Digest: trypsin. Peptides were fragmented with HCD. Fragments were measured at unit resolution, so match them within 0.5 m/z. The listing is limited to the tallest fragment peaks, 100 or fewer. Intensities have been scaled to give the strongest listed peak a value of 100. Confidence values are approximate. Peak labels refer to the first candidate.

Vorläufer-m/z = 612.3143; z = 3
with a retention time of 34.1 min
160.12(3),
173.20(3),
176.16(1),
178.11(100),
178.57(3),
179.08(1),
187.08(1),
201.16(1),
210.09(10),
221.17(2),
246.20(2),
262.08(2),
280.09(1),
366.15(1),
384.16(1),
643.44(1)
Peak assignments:
246.20 y2 +AR
210.09 y4^2+ +GD
173.20 a2
Suggested sequence: SLAAC(+57.02)KPPPGAAAGPAGDAR (outside chance)
Measured neutral mass: 1833.921 Da